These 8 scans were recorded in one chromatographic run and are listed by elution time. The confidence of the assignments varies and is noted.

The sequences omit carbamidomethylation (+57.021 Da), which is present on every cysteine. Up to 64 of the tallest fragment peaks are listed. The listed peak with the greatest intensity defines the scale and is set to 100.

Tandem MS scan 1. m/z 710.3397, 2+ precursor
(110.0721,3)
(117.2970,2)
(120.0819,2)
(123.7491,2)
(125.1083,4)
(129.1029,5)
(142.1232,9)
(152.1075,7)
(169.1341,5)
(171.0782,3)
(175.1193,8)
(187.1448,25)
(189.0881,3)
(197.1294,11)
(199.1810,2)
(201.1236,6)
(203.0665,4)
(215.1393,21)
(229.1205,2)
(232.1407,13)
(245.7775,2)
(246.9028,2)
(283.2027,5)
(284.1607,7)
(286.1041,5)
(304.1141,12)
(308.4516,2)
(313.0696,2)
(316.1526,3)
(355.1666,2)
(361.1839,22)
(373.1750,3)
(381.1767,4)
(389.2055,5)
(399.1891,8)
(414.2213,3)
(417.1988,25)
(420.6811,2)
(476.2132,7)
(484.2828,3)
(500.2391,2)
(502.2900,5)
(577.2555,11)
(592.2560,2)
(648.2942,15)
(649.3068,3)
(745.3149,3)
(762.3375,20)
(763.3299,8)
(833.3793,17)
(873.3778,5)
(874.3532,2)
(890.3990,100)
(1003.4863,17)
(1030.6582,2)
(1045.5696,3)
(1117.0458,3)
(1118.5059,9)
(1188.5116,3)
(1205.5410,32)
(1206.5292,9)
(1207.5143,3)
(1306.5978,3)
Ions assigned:
175.1193 → y1
232.1407 → y2
361.1839 → y3
476.2132 → y4
577.2555 → y5
648.2942 → y6
762.3375 → y7
833.3793 → y8
890.3990 → y9
1003.4863 → y10
1118.5059 → y11
1205.5410 → y12
1306.5978 → y13
215.1393 → b2
417.1988 → b4
745.3149 → y7-NH3
873.3778 → y9-NH3
1188.5116 → y12-NH3
197.1294 → b2-H2O
284.1607 → b3-H2O
399.1891 → b4-H2O
187.1448 → a2
389.2055 → a4
171.0782 → TS-H2O internal
189.0881 → TS internal
201.1236 → DI-CO internal
203.0665 → SD internal
229.1205 → DI internal
286.1041 → TSD-H2O internal
304.1141 → TSD internal
316.1526 → SDI internal
373.1750 → SDIG internal
Call: LTSDIGANATDEGR
Reliability: 99%

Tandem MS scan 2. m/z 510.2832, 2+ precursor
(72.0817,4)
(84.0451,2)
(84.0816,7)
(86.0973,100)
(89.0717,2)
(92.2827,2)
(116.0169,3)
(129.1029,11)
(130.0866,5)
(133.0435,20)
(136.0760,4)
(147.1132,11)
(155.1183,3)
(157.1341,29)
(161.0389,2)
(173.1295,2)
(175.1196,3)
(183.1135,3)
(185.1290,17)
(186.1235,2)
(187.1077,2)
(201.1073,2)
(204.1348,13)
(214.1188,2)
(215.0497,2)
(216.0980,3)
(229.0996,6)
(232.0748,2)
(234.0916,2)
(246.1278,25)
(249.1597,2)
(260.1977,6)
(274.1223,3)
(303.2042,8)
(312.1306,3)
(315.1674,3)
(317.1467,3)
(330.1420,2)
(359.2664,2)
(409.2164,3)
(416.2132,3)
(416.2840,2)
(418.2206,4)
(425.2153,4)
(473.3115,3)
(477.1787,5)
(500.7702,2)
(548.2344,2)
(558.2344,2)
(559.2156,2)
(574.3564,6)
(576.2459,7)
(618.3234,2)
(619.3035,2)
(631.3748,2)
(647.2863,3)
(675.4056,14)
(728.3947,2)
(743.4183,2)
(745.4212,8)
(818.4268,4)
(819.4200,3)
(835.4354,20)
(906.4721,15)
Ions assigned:
147.1132 → y1
260.1977 → y2
359.2664 → y3
473.3115 → y4
574.3564 → y5
675.4056 → y6
835.4354 → y7
418.2206 → y7^2
906.4721 → y8
185.1290 → b2
129.1029 → y1-H2O
130.0866 → y1-NH3
409.2164 → y7-H2O^2
157.1341 → a2
186.1235 → NV-CO internal
214.1188 → NV internal
216.0980 → TN internal
232.0748 → AC internal
315.1674 → TNV internal
317.1467 → TTN internal
416.2132 → TTNV internal
477.1787 → CTTN internal
72.0817 → immonium V
84.0816 → immonium K-NH3
86.0973 → immonium L/I
133.0435 → immonium C(cam)
Call: IACTTNVLK
Reliability: 99%

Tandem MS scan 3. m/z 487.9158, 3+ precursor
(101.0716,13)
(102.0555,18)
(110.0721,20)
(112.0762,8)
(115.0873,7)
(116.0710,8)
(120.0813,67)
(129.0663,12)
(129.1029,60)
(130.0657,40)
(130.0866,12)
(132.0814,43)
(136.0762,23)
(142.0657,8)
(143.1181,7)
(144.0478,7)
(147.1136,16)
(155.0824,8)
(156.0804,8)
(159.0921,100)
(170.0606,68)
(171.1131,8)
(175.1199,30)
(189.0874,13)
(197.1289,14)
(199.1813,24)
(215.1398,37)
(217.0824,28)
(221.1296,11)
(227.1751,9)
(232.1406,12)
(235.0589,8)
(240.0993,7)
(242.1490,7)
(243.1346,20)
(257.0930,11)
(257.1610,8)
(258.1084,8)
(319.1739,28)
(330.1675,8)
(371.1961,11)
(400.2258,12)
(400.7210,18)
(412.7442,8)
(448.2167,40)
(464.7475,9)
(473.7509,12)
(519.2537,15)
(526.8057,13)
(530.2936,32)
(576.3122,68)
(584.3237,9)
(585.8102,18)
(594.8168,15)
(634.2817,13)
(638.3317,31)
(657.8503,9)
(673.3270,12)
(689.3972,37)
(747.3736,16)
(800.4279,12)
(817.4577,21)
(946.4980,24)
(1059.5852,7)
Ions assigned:
175.1199 → y1
232.1406 → y2
319.1739 → y3
448.2167 → y4
576.3122 → y5
689.3972 → y6
817.4577 → y7
946.4980 → y8
473.7509 → y8^2
1059.5852 → y9
530.2936 → y9^2
594.8168 → y10^2
638.3317 → y11^2
800.4279 → y7-NH3
400.2258 → y7-H2O^2
400.7210 → y7-NH3^2
464.7475 → y8-H2O^2
585.8102 → y10-H2O^2
189.0874 → SE-CO internal
215.1398 → EL-CO internal
217.0824 → SE internal
240.0993 → EQ-H2O internal
242.1490 → QI internal
243.1346 → EL internal
258.1084 → EQ internal
330.1675 → SEL internal
371.1961 → LEQ internal
101.0716 → immonium Q
102.0555 → immonium E
159.0921 → immonium W
Call: WSELEQIKESGR
Reliability: 99%

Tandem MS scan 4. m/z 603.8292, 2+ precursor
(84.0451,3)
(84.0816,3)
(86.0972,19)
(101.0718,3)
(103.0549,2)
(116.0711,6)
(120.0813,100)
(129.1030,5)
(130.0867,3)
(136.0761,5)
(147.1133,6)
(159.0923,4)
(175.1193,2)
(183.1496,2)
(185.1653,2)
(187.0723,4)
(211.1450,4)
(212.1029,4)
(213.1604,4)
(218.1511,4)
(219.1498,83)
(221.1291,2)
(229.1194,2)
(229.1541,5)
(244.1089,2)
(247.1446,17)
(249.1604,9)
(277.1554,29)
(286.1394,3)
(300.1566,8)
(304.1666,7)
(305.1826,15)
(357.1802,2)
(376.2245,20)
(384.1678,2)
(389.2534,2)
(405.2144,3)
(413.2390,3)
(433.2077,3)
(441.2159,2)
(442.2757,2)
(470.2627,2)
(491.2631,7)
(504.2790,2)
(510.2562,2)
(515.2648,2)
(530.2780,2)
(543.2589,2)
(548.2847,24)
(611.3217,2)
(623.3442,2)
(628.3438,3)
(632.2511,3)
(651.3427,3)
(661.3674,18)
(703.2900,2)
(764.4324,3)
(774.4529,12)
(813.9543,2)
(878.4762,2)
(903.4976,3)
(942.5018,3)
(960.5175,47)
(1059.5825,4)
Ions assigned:
147.1133 → y1
218.1511 → y2
305.1826 → y3
491.2631 → y4
548.2847 → y5
661.3674 → y6
774.4529 → y7
903.4976 → y8
960.5175 → y9
1059.5825 → y10
247.1446 → b2
304.1666 → b3
433.2077 → b4
129.1030 → y1-H2O
130.0867 → y1-NH3
530.2780 → y5-H2O
942.5018 → y9-H2O
219.1498 → a2
405.2144 → a4
187.0723 → GE internal
244.1089 → GW internal
286.1394 → VGE internal
300.1566 → GEI internal
413.2390 → GEII internal
84.0451 → immonium E-H2O
84.0816 → immonium K-NH3
86.0972 → immonium L/I
120.0813 → immonium F
159.0923 → immonium W
Call: FVGEIIGWSAK
Reliability: 99%

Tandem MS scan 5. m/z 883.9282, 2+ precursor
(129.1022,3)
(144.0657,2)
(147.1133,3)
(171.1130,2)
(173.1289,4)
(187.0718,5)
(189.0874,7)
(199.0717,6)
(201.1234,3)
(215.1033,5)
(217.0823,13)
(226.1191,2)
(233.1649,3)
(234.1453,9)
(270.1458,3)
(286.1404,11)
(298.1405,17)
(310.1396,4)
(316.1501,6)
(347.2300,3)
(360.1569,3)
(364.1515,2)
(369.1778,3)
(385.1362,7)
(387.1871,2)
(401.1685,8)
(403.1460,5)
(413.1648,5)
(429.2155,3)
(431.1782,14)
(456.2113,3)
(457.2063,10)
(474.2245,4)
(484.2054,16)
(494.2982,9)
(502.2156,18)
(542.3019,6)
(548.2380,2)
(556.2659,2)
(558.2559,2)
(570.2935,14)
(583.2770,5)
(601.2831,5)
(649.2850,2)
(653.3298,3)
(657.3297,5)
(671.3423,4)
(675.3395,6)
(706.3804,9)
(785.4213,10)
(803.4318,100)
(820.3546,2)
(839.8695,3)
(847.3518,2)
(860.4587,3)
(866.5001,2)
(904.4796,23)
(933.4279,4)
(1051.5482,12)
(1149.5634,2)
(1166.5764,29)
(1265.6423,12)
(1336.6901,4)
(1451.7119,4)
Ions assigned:
147.1133 → y1
234.1453 → y2
347.2300 → y3
494.2982 → y4
706.3804 → y6
803.4318 → y7
904.4796 → y8
1051.5482 → y9
1166.5764 → y10
1265.6423 → y11
1336.6901 → y12
1451.7119 → y13
217.0823 → b2
316.1501 → b3
431.1782 → b4
502.2156 → b5
601.2831 → b6
129.1022 → y1-H2O
785.4213 → y7-H2O
199.0717 → b2-H2O
298.1405 → b3-H2O
413.1648 → b4-H2O
484.2054 → b5-H2O
583.2770 → b6-H2O
189.0874 → a2
171.1130 → AV internal
173.1289 → TV-CO internal
187.0718 → DA internal
201.1234 → TV internal
215.1033 → VD internal
286.1404 → VDA internal
310.1396 → PPD internal
360.1569 → PDF internal
364.1515 → DFT internal
387.1871 → TVDA internal
401.1685 → DAVD internal
457.2063 → PPDF internal
570.2935 → PPDFI internal
657.3297 → PPDFIS internal
Call: DTVDAVDFTPPDFISK
Reliability: 99%

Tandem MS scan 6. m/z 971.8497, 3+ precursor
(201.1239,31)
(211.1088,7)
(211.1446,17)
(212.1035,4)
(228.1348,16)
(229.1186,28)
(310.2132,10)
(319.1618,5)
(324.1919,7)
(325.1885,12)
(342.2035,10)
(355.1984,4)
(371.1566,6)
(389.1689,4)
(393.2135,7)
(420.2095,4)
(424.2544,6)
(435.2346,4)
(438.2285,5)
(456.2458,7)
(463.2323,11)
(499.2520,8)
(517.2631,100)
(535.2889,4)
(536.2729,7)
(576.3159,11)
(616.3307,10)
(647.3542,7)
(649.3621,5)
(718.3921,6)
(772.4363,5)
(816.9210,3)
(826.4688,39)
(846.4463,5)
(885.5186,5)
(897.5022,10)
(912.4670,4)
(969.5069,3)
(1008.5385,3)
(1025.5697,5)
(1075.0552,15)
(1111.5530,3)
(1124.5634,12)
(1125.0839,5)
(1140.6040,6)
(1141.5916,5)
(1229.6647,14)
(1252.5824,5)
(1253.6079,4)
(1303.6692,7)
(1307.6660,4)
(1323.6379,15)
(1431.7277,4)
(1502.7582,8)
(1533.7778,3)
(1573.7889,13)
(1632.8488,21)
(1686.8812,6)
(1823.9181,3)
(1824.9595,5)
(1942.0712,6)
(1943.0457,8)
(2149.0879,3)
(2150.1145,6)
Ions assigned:
319.1618 → y3
420.2095 → y4
517.2631 → y5
616.3307 → y6
826.4688 → y8
897.5022 → y9
1025.5697 → y10
1140.6040 → y11
1303.6692 → y12
1431.7277 → y13
1502.7582 → y14
1573.7889 → y15
1686.8812 → y16
1823.9181 → y17
912.4670 → y17^2
2149.0879 → y20
1075.0552 → y20^2
1124.5634 → y21^2
1229.6647 → y23^2
229.1186 → b2
342.2035 → b3
456.2458 → b4
499.2520 → y5-H2O
1008.5385 → y10-NH3
211.1088 → b2-H2O
324.1919 → b3-H2O
438.2285 → b4-H2O
535.2889 → b5-H2O
536.2729 → b5-NH3
649.3621 → b6-NH3
201.1239 → a2
211.1446 → PL internal
212.1035 → NP internal
228.1348 → LN internal
310.2132 → PLV internal
325.1885 → LNP internal
355.1984 → VPTG internal
371.1566 → PTGD internal
424.2544 → VLNP internal
463.2323 → PDIH internal
576.3159 → PDIHI internal
647.3542 → PDIHIA internal
Call: EVLNPLVPDIHIAAQYDQAPLVPTGDK
Reliability: 99%

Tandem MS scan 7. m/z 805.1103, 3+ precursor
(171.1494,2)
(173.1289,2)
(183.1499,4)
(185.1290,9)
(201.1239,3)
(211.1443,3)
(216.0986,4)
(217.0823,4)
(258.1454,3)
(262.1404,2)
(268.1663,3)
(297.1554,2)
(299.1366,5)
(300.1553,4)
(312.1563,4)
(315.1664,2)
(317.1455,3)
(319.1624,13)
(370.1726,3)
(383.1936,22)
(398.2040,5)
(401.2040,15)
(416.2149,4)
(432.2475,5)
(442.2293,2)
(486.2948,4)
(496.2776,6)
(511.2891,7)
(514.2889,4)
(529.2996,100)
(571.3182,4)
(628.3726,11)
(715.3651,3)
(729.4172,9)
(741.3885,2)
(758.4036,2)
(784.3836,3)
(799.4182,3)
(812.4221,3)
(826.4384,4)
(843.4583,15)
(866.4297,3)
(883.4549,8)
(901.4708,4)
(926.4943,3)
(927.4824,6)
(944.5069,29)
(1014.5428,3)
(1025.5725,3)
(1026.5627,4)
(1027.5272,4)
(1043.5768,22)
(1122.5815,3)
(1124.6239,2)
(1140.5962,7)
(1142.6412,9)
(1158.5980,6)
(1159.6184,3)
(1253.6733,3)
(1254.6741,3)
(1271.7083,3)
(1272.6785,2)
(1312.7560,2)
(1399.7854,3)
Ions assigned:
262.1404 → y2
319.1624 → y3
432.2475 → y4
529.2996 → y5
628.3726 → y6
729.4172 → y7
843.4583 → y8
944.5069 → y9
1043.5768 → y10
1142.6412 → y11
1312.7560 → y13
1399.7854 → y14
185.1290 → b2
300.1553 → b3
401.2040 → b4
514.2889 → b5
715.3651 → b7
901.4708 → b9
1014.5428 → b10
1158.5980 → b12
511.2891 → y5-H2O
826.4384 → y8-NH3
926.4943 → y9-H2O
927.4824 → y9-NH3
1025.5725 → y10-H2O
383.1936 → b4-H2O
496.2776 → b5-H2O
784.3836 → b8-H2O
883.4549 → b9-H2O
1140.5962 → b12-H2O
1253.6733 → b13-H2O
486.2948 → a5
173.1289 → LS-CO internal
183.1499 → PL-CO internal
201.1239 → LS internal
211.1443 → PL internal
216.0986 → TN internal
217.0823 → DT internal
258.1454 → LSG internal
268.1663 → PLG internal
297.1554 → INS-H2O internal
299.1366 → TNT-H2O internal
315.1664 → INS internal
317.1455 → TNT internal
416.2149 → TINS internal
1254.6741 → b13-H2O+i
Call: AIDTINSSVLSGLVVTNTVPLGDK
Reliability: 99%

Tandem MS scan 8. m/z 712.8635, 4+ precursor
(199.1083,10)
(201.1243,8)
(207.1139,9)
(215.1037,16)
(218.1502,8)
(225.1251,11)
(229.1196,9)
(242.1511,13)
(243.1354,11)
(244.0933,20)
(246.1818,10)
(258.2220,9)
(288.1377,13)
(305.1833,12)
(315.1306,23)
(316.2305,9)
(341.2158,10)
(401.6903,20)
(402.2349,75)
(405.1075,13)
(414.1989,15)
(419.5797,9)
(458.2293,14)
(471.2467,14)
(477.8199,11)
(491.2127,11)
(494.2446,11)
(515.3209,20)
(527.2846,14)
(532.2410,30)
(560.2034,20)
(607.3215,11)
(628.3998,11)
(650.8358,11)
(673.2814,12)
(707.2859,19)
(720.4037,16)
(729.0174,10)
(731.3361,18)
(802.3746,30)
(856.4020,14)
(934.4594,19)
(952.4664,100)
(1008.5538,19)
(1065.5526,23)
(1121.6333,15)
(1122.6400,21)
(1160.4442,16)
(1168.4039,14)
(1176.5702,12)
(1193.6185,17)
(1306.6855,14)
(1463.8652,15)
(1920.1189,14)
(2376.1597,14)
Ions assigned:
246.1818 → y2
952.4664 → y8
1065.5526 → y9
1193.6185 → y10
1306.6855 → y11
215.1037 → b2
934.4594 → y8-H2O
1176.5702 → y10-NH3
315.1306 → DAQ internal
414.1989 → ADQV internal
491.2127 → PTEY internal
532.2410 → PTFAD internal
Call: DVPTFADAQAIADQVIQLPTEYTDVK
Reliability: 60%

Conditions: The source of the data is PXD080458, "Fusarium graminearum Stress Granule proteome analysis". Sample from Fusarium graminearum. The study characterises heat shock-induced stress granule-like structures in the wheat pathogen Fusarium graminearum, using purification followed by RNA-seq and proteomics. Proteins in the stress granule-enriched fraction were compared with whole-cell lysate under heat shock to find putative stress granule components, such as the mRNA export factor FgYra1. Sample conditions: extract: stress granule-enriched fraction. Cleavage enzyme: trypsin. Data were collected on Q Exactive.